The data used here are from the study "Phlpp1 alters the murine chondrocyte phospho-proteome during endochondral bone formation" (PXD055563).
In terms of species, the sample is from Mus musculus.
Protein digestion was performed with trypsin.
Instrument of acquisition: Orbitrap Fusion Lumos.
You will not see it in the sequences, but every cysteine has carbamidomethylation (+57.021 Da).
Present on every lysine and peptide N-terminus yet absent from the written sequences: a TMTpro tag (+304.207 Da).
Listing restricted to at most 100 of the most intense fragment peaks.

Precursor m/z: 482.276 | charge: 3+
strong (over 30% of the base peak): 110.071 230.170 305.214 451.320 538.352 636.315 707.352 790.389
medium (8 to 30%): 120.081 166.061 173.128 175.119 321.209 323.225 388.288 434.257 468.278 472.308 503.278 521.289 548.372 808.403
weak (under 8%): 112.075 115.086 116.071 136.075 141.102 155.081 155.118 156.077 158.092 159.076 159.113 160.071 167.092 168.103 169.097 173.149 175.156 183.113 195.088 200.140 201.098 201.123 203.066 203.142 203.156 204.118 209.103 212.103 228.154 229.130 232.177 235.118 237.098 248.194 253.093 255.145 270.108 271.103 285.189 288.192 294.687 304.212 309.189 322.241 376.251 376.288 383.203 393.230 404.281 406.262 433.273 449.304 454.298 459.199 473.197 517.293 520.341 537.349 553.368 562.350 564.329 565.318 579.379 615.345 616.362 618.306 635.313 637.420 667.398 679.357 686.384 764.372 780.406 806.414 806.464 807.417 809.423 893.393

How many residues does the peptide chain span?
Residue count: 8.

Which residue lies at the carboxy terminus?
Residue: lysine (K).

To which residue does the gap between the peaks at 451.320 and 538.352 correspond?
The separation is 87.032, consistent with serine (S) at residue mass 87.032.

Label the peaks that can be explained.
451.320 (y1) | 636.315 (b3) | 538.352 (y2) | 305.214 (tag ion) | 790.389 (b5-H2O) | 707.352 (b4) | 434.257 (b1) | 808.403 (b5) | 521.289 (b2) | 173.128 (int. TV-CO) | 503.278 (b2-H2O) | 637.420 (y3) | 780.406 (a5) | 406.262 (a1) | 679.357 (a4) | 520.341 (y2-H2O) | 618.306 (b3-H2O) | 201.123 (int. TV) | 203.066 (int. SD) | 183.113 (int. TV-H2O)

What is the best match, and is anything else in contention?
ESDATVSK
Estimated probability: 0.99
Other contenders: none in contention

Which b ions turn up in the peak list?
b1, b2, b3, b4 and b5.

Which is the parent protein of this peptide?
Splicing regulatory glutamine/lysine-rich protein 1 (Srek1, Q8BZX4), residues 451 to 458.

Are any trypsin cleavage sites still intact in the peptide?
No missed cleavages.